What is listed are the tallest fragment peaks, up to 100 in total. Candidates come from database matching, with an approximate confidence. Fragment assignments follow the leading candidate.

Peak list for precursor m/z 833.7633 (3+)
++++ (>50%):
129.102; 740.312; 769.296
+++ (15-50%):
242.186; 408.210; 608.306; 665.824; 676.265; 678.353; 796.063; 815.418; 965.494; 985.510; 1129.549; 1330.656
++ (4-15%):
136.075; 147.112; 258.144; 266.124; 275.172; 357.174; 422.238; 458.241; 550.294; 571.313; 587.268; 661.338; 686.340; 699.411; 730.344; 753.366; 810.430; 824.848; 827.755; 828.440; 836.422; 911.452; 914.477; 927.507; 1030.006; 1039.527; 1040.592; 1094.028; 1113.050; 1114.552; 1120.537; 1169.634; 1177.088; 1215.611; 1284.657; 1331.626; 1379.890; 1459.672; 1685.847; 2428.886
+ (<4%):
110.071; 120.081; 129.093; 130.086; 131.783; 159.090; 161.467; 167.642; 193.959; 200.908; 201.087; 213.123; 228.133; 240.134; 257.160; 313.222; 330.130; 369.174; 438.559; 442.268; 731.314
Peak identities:
y1+	147.112
y2+	275.172
y3+	422.238
y4+	550.294
y5+	678.353
y6+	815.418
y6++	408.210
y7+	914.477
y8+	985.510
y9+	1114.552
y10+	1215.611
y10++	608.306
y11+	1330.656
y11++	665.824
y12+	1459.672
y12++	730.344
y14++	836.422
y18++	1094.028
y19++	1129.549
y19+++	753.366
y20+++	796.063
b2+	242.186
b3+	313.222
b4+	442.268
b5+	571.313
b6+	699.411
b7+	828.440
b8+	927.507
b9+	1040.592
b10+	1169.634
b11+	1284.657
b16++	911.452
b18++	1039.527
b19++	1113.050
b20++	1177.088
y1-H2O+	129.102
y1-NH3+	130.086
y2-H2O+	257.160
y2-NH3+	258.144
y5-NH3+	661.338
y19-H2O++	1120.537
b4-NH3++	213.123
b7-H2O+	810.430
precursor-H2O+++	827.755
int AE	201.087
int HQ	266.124
int AEE	330.130
Imm-H	110.071
Imm-F	120.081
Suggested sequence: IKAEEKEVIEN(+0.98)TEAVHQQFQK
Reliability: 0.99
Monoisotopic mass: 2498.2653 Da
Mass error: +1.1 ppm
Explained intensity: 68%
Bond coverage: 20 of 20
Protein match: Serpin B13 (SERPINB13, Q9UIV8)
Residues: 68-88
Residues whose order the peaks leave open: none

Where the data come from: The sample originates from Homo sapiens. The peptides result from digestion with trypsin. Peptide fragmentation: HCD.